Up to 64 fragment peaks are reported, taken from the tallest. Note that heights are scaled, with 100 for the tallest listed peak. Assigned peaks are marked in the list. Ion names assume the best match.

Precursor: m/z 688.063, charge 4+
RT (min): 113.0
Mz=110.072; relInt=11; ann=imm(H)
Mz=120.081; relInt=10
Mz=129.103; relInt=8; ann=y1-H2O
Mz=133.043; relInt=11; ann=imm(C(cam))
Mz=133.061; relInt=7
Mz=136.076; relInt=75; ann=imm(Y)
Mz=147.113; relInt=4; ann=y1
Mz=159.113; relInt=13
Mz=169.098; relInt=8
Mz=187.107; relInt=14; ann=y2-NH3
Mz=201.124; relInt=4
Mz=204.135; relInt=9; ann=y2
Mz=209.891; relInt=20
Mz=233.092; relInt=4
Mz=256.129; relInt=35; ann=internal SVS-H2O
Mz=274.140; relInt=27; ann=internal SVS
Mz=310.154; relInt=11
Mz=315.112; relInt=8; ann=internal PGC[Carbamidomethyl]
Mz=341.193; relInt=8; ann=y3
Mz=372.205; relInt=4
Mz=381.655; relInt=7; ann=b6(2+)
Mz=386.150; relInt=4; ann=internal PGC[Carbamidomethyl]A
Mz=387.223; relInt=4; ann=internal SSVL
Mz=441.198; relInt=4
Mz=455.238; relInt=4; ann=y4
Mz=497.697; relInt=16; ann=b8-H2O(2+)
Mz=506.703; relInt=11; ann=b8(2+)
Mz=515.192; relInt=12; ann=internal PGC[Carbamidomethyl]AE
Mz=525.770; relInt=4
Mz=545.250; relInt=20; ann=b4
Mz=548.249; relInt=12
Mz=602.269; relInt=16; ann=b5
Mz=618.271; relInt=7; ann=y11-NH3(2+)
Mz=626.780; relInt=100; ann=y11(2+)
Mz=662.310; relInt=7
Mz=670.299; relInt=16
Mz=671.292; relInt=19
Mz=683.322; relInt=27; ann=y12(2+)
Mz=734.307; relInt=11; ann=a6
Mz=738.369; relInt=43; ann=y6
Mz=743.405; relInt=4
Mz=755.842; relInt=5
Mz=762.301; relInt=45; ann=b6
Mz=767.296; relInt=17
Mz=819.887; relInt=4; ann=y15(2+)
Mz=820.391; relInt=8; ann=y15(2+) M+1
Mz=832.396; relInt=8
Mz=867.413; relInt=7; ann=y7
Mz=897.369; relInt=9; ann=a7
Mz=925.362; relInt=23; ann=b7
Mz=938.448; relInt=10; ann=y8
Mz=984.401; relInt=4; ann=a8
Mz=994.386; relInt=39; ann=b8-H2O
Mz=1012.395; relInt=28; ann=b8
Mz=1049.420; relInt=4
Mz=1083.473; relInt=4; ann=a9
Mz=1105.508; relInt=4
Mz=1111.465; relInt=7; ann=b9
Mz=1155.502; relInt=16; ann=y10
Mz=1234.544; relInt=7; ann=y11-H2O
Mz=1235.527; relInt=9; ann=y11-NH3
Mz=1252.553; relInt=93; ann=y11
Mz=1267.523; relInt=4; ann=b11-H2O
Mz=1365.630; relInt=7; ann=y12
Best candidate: RDLC[Carbamidomethyl]GC[Carbamidomethyl]YSVSSVLPGC[Carbamidomethyl]AEPWNHGK
Est. probability: 0.99
Monoisotopic mass: 2748.2207 Da
Bond coverage: 16 of 23
Protein match: Immunoglobulin heavy constant alpha 1 (IGHA1, P01876)
Order not fixed by the main ion series: R1-C4, S10-V12, G15-C16, P19-W20

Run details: The sample under study is from Homo sapiens. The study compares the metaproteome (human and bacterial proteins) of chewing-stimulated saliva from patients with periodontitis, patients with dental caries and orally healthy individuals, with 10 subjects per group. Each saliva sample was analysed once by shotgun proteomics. Recorded for this sample: material: stimulated saliva; extract: LysC and trypsin digest; method: nano-LC C18 reversed phase, Q Exactive HF, top12 DDA HCD. Dissociation method: HCD.